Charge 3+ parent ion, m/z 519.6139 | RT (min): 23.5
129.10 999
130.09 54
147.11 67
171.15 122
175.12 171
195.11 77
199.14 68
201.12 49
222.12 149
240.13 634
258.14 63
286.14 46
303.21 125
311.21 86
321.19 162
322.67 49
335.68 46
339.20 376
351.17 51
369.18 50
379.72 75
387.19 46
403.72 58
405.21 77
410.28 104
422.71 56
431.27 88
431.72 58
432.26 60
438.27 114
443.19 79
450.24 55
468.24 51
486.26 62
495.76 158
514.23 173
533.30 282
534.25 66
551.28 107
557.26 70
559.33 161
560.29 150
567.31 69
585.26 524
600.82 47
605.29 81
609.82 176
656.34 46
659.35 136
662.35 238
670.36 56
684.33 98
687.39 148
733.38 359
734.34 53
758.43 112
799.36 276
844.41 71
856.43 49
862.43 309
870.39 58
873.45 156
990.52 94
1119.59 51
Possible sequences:
1. [Gln->pyro-Glu]-QKVVEKEAETERK (confidence 99%)
PTMs: cyclisation to pyroglutamate on the N-terminus
Molecular formula: C66H113N19O24
Monoisotopic mass: 1555.8206 Da
Neutral mass: 1555.820 Da
Order not fixed by the main ion series: Q1-K2
Peak labels: 129.10: y1-H2O | 240.13: b2 | 339.20: b3 | 733.38: y6 | 862.43: y7 | 533.30: y4 | 662.35: y5 | 609.82: y10++ | 321.19: b3-H2O | 495.76: y8++ | 560.29: y9++ | 222.12: b2-H2O | 659.35: y11++ | 303.21: y2 | 171.15: int(VV-CO) | 438.27: b4 | 551.28: y9-H2O++ | 410.28: a4 | 990.52: y8 | 311.21: a3 | 844.41: y7-H2O | 567.31: b5 | 199.14: int(VV) | 147.11: y1 | 258.14: int(EK) | 486.26: int(VEKE) | 432.26: y3 | 431.72: y7++ | 403.72: b7-H2O++ | 422.71: y7-H2O++ | 130.09: y1-NH3 | 369.18: int(EKE-H2O) | 322.67: y5-H2O++ | 600.82: y10-H2O++ | 387.19: int(EKE)

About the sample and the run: Species sampled: Homo sapiens. Conditions of this sample: clinical group: histologically normal; time: fetal; material: gut; extract: basic reversed-phase peptide fractionation; method: basic reversed-phase fractionation, LTQ Orbitrap Elite; fraction: 01. Protease: trypsin. Fragmentation: HCD.